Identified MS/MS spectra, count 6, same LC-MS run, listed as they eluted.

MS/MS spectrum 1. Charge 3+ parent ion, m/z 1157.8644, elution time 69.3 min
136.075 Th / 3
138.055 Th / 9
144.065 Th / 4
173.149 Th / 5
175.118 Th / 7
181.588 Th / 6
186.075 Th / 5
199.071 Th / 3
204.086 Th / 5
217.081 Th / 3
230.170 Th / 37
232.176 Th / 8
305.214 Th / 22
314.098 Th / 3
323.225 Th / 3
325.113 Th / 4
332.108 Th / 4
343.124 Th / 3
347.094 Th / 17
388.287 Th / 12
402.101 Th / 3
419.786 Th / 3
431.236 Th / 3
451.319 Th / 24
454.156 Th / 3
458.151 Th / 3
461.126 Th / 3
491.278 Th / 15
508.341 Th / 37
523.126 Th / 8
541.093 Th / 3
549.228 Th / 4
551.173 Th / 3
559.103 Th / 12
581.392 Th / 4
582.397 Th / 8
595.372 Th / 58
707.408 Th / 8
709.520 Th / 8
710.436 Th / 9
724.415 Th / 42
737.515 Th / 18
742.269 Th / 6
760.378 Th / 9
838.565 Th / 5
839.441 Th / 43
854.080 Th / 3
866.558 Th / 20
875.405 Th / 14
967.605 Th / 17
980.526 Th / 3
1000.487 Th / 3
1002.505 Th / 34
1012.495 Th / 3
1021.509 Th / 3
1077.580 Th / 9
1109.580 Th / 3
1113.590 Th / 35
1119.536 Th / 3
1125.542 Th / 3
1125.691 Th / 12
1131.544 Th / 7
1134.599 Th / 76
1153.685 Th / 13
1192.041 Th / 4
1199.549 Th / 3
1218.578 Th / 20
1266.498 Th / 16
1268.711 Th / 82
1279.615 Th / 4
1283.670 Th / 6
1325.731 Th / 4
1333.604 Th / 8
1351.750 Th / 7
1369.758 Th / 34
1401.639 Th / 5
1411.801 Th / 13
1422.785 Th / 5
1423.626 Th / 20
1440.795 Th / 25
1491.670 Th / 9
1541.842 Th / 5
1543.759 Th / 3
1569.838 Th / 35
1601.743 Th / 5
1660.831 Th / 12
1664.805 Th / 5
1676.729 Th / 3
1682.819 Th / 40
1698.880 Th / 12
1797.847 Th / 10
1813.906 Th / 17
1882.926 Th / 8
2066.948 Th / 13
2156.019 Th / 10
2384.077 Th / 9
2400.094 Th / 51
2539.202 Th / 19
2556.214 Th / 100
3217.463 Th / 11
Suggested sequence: [TMTpro]-K[TMTpro]ETWDTAEEDS[Phospho]GTDSEYDESGK[TMTpro]
Confidence: 0.98
Modified residues: a TMTpro tag on the N-terminus, a TMTpro tag on K1, phosphorylation on S11 and a TMTpro tag on K22
Calculated monoisotopic mass: 3470.5708 Da
Cleavages seen: 20 of 21
Source protein: Ubiquitin carboxyl-terminal hydrolase 47 (Usp47, Q8BY87)
Residues: 1004-1025
Organism: Mus musculus
Fragment matches: 136.075 [imm(Y)], 199.071 [int(DT-H2O)], 217.081 [int(DT)], 305.214 [tag ion], 314.098 [int(DSE-H2O)], 332.108 [int(DSE)], 451.319 [y1], 508.341 [y2], 595.372 [y3], 709.520 [a1], 724.415 [y4], 737.515 [b1], 838.565 [a2], 839.441 [y5], 866.558 [b2], 967.605 [b3], 1002.505 [y6], 1125.691 [a4], 1131.544 [y7], 1153.685 [b4], 1218.578 [y8], 1268.711 [b5], 1333.604 [y9], 1351.750 [b6-H2O], 1369.758 [b6], 1422.785 [b7-H2O], 1440.795 [b7], 1491.670 [y11], 1541.842 [a8], 1569.838 [b8], 1698.880 [b9], 1813.906 [b10], 1882.926 [b11-H3PO4], 2156.019 [b14-H3PO4]

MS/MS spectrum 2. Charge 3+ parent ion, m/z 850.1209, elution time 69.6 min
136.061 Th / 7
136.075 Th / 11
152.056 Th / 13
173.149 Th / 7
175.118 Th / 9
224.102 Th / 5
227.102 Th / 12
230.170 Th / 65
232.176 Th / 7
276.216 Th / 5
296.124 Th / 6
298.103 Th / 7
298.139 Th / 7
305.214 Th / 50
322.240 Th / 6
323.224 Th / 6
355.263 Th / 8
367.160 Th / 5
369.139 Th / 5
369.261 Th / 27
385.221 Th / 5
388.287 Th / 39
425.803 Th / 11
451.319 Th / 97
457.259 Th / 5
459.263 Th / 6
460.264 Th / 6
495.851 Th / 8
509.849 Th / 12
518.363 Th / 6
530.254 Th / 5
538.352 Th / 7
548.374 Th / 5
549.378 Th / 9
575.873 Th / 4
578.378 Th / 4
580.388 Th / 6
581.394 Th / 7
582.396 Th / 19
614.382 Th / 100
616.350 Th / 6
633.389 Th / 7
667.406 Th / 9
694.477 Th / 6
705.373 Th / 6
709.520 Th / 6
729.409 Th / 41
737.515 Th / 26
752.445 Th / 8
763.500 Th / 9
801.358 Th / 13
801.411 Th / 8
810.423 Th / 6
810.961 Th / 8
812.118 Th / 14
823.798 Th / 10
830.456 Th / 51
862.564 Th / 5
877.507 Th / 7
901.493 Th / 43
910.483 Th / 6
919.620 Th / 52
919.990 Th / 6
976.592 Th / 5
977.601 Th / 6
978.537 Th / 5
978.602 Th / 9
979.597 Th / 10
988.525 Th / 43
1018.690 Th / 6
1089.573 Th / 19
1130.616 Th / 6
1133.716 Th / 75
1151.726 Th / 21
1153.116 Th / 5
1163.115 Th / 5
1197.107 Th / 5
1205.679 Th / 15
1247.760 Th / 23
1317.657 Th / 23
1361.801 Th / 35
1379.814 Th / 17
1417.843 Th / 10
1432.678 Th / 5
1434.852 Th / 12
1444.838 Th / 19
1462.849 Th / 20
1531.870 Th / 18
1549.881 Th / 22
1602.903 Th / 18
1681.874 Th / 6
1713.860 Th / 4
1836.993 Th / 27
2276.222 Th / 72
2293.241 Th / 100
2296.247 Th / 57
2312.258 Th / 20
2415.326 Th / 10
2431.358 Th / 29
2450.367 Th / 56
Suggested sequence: [TMTpro]-K[TMTpro]LS[Phospho]VDNNTSATDYK[TMTpro]
Confidence: 0.99
Modified residues: a TMTpro tag on the N-terminus, a TMTpro tag on K1, phosphorylation on S3 and a TMTpro tag on K14
Calculated monoisotopic mass: 2547.3403 Da
Cleavages seen: 11 of 13
Source protein: Supervillin (Svil, Q8K4L3)
Residues: 855-868
Organism: Mus musculus
Fragment matches: 136.075 [imm(Y)], 305.214 [tag ion], 369.261 [b1²⁺], 425.803 [b2²⁺], 451.319 [y1], 509.849 [b4-H3PO4²⁺], 614.382 [y2], 616.350 [b5²⁺], 709.520 [a1], 729.409 [y3], 737.515 [b1], 810.961 [b10-H3PO4²⁺], 830.456 [y4], 901.493 [y5], 910.483 [b11²⁺], 919.620 [b3-H3PO4], 988.525 [y6], 1018.690 [b4-H3PO4], 1089.573 [y7], 1133.716 [b5-H3PO4], 1247.760 [b6-H3PO4], 1317.657 [y9], 1361.801 [b7-H3PO4], 1432.678 [y10], 1462.849 [b8-H3PO4], 1549.881 [b9-H3PO4], 1713.860 [y13-H3PO4], 1836.993 [b12-H3PO4]

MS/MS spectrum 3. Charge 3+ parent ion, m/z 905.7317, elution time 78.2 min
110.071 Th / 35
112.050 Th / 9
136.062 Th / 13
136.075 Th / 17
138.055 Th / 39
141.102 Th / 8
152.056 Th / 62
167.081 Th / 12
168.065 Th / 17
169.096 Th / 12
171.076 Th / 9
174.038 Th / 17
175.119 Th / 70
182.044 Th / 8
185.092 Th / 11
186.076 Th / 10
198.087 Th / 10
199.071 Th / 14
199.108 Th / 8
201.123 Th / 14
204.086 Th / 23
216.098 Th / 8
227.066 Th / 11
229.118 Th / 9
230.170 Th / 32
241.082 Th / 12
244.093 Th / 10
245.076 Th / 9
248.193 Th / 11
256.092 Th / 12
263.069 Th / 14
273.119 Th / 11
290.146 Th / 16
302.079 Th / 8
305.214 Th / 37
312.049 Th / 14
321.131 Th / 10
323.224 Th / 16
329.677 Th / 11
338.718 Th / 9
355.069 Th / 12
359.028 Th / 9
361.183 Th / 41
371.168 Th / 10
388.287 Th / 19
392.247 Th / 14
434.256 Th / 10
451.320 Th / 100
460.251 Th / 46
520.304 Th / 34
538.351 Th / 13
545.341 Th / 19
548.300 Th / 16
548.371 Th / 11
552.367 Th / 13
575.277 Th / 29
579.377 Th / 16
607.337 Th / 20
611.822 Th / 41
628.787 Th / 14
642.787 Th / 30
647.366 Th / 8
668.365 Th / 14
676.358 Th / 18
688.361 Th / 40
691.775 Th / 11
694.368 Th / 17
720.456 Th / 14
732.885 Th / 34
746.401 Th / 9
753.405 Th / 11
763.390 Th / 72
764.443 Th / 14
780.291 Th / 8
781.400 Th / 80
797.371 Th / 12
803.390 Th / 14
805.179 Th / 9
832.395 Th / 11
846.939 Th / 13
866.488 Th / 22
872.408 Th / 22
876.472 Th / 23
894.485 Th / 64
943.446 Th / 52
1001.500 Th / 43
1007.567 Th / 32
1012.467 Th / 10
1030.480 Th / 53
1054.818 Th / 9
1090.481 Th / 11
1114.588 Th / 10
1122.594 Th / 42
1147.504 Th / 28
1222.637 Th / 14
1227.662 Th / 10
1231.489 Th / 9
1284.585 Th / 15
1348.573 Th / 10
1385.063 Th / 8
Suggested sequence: [TMTpro]-SQSSSLLDM[Oxidation]GNM[Oxidation]SAS[Phospho]DLDVADR
Confidence: 0.98
Modified residues: a TMTpro tag on the N-terminus, oxidation on M9, oxidation on M12 and phosphorylation on S15
Calculated monoisotopic mass: 2714.1737 Da
Cleavages seen: 15 of 21
Source protein: Exocyst complex component 1 (Exoc1, Q8R3S6)
Residues: 487-508
Organism: Mus musculus
Fragment matches: 175.119 [y1], 273.119 [y2-NH3], 290.146 [y2], 305.214 [tag ion], 361.183 [y3], 392.247 [b1], 460.251 [y4], 520.304 [b2], 575.277 [y5], 607.337 [b3], 676.358 [b4-H2O], 688.361 [y6], 694.368 [b4], 753.405 [a5], 763.390 [b5-H2O], 781.400 [b5], 803.390 [y7], 866.488 [a6], 872.408 [y8-H3PO4], 876.472 [b6-H2O], 894.485 [b6], 943.446 [y9-H3PO4], 1007.567 [b7], 1030.480 [y10-H3PO4], 1122.594 [b8], 1348.573 [y13-H3PO4]

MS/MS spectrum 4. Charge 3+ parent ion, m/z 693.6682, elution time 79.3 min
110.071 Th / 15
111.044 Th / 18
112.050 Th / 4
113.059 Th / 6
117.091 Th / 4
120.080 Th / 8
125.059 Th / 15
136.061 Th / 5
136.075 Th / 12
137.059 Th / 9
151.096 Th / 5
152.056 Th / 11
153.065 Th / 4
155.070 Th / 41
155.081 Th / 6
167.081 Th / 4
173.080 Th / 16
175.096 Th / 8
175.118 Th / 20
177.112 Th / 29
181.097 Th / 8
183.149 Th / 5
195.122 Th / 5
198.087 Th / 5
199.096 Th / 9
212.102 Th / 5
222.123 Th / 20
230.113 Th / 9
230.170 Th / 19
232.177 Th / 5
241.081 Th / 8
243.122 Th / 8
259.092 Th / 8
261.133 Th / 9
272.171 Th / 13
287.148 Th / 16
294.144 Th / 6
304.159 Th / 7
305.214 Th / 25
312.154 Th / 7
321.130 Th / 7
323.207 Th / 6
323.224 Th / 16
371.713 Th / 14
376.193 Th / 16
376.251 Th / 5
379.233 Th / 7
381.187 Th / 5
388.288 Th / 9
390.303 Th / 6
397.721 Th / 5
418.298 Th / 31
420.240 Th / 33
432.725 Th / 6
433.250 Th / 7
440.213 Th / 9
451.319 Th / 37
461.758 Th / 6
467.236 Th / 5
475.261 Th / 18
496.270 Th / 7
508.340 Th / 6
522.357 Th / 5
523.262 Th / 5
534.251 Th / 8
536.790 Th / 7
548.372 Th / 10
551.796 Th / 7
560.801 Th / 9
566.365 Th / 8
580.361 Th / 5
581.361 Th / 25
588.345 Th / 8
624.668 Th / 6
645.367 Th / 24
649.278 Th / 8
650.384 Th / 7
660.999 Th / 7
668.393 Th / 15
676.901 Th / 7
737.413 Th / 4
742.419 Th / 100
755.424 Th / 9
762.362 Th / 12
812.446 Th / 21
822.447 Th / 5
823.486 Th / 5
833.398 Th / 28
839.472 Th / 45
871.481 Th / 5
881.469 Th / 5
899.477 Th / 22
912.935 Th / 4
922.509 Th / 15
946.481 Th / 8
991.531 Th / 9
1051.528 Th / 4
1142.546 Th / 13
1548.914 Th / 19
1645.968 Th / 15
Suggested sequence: [TMTpro]-LYSSGSC[Carbamidomethyl]T[Phospho]PPGLVGGSR
Confidence: 0.99
Modified residues: a TMTpro tag on the N-terminus, carbamidomethylation on C7 and phosphorylation on T8
Calculated monoisotopic mass: 2077.9828 Da
Cleavages seen: 13 of 16
Source protein: Signal-induced proliferation-associated 1-like protein 3 (Sipa1l3, G3X9J0)
Residues: 1374-1390
Organism: Mus musculus
Fragment matches: 136.075 [imm(Y)], 175.118 [y1], 305.214 [tag ion], 371.713 [y8²⁺], 376.193 [y4], 390.303 [a1], 418.298 [b1], 420.240 [y9²⁺], 461.758 [y10-H3PO4²⁺], 475.261 [y5], 581.361 [b2], 588.345 [y6], 645.367 [y7], 650.384 [b3-H2O], 668.393 [b3], 737.413 [b4-H2O], 742.419 [y8], 755.424 [b4], 812.446 [b5], 822.447 [y9-NH3], 839.472 [y9], 871.481 [a6], 881.469 [b6-H2O], 899.477 [b6], 922.509 [y10-H3PO4], 1142.546 [b8-H3PO4]

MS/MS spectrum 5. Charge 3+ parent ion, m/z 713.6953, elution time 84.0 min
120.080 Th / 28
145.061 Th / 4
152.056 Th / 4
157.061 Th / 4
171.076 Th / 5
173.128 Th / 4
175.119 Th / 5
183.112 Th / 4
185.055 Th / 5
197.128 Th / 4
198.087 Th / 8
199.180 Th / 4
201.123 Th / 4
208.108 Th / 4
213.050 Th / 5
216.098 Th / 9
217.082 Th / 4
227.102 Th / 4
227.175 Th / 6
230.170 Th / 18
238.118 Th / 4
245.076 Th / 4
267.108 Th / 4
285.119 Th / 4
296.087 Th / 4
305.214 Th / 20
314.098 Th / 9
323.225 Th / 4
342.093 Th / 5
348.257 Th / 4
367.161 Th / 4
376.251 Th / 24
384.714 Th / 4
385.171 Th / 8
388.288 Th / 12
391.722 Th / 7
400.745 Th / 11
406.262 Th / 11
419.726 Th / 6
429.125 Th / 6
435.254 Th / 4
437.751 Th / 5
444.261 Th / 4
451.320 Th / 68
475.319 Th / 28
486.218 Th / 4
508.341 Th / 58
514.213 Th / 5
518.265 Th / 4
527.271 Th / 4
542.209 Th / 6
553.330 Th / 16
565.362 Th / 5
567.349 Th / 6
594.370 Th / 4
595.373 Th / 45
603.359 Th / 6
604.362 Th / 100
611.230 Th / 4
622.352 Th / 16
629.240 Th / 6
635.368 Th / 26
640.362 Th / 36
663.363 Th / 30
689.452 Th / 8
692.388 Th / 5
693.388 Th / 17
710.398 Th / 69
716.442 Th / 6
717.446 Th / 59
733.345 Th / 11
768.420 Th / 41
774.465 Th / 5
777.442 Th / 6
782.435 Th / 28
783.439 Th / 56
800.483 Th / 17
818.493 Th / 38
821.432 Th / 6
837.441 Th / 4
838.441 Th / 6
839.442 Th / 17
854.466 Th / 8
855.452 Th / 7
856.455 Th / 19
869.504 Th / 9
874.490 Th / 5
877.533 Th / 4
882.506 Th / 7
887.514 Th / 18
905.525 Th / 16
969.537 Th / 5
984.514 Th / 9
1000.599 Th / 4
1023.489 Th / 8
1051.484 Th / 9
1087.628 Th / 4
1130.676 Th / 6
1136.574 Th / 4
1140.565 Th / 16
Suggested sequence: [TMTpro]-AVELTSLS[Phospho]DEDSGK[TMTpro]
Confidence: 0.95
Modified residues: a TMTpro tag on the N-terminus, phosphorylation on S8 and a TMTpro tag on K14
Calculated monoisotopic mass: 2138.0641 Da
Cleavages seen: 11 of 13
Source protein: Zinc finger protein SNAI1 (Snai1, Q02085)
Residues: 85-98
Organism: Mus musculus
Fragment matches: 145.061 [int(SG)], 173.128 [int(SL-CO)], 183.112 [int(SL-H2O)], 201.123 [int(SL)], 217.082 [int(DE-CO)], 245.076 [int(DE)], 305.214 [tag ion], 348.257 [a1], 376.251 [b1], 451.320 [y1], 475.319 [b2], 508.341 [y2], 595.373 [y3], 604.362 [b3], 689.452 [a4], 692.388 [y4-H2O], 710.398 [y4], 717.446 [b4], 800.483 [b5-H2O], 818.493 [b5], 821.432 [y5-H2O], 839.442 [y5], 877.533 [a6], 887.514 [b6-H2O], 905.525 [b6], 1000.599 [b7-H2O], 1023.489 [y7-H3PO4], 1087.628 [b8-H3PO4], 1136.574 [y8-H3PO4]

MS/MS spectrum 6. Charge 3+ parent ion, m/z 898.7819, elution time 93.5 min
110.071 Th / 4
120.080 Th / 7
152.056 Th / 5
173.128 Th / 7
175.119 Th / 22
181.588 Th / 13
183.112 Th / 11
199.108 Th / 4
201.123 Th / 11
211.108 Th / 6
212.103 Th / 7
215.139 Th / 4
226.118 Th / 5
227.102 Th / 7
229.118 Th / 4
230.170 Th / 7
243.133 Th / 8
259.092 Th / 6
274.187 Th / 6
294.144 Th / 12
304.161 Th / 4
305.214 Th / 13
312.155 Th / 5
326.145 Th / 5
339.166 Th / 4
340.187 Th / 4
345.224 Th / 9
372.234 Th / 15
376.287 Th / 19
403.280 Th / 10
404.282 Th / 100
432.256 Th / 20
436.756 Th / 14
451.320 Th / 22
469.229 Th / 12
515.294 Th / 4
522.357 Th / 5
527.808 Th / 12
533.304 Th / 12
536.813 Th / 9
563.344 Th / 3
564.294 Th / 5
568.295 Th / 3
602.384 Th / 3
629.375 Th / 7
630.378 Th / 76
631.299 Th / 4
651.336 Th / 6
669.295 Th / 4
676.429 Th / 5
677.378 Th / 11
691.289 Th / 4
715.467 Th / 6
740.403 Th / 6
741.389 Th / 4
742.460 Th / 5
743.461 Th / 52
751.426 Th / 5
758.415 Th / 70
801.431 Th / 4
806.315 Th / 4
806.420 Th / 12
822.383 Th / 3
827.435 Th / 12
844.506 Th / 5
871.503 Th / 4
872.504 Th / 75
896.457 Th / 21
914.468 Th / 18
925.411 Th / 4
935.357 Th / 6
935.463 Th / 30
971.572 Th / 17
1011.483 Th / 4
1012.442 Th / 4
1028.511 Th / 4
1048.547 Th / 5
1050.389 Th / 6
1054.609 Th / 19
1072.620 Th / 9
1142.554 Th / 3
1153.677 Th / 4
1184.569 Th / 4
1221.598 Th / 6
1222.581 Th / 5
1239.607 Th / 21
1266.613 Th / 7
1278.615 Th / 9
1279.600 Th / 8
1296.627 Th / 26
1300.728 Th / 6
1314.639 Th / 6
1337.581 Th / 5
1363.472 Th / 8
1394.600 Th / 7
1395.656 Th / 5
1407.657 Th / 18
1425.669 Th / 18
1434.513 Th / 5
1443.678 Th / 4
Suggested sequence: [TMTpro]-VPEIEVTVEGPNNSS[Phospho]PQTSAVR
Confidence: 0.98
Modified residues: a TMTpro tag on the N-terminus and phosphorylation on S15
Calculated monoisotopic mass: 2693.3234 Da
Cleavages seen: 16 of 21
Source protein: General transcription factor II-I (Gtf2i, Q9ESZ8)
Residues: 681-702
Organism: Mus musculus
Fragment matches: 173.128 [int(VT-CO)], 175.119 [y1], 183.112 [int(VT-H2O)], 199.108 [int(PE-CO)], 201.123 [int(VT)], 211.108 [int(EV-H2O)], 212.103 [int(PN)], 215.139 [int(EI-CO)], 226.118 [int(PQ)], 227.102 [int(PE)], 229.118 [int(EV)], 243.133 [int(EI)], 274.187 [y2], 305.214 [tag ion], 326.145 [int(PNN)], 340.187 [int(PEI)], 345.224 [y3], 376.287 [a1], 404.282 [b1], 432.256 [y4], 469.229 [int(PEIE)], 515.294 [y5-H2O], 533.304 [y5], 568.295 [int(PEIEV)], 602.384 [a3], 630.378 [b3], 669.295 [y12²⁺], 715.467 [a4], 740.403 [y7-H2O], 741.389 [y7-NH3], 743.461 [b4], 758.415 [y7], 827.435 [y8-H3PO4], 844.506 [a5], 872.504 [b5], 914.468 [y9-H3PO4], 925.411 [y8], 971.572 [b6], 1012.442 [y9], 1028.511 [y10-H3PO4], 1054.609 [b7-H2O], 1072.620 [b7], 1142.554 [y11-H3PO4], 1153.677 [b8-H2O], 1239.607 [y12-H3PO4], 1296.627 [y13-H3PO4], 1300.728 [b9], 1337.581 [y12], 1394.600 [y13], 1425.669 [y14-H3PO4]

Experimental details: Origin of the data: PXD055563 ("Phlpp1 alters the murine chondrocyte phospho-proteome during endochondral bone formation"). Origin (species): Mus musculus. Sample conditions: material: chondrocytes; extract: phosphopeptide enriched (Fe-NTA); fraction: 03. Proteins were cut into peptides with trypsin. Which instrument? Orbitrap Fusion Lumos.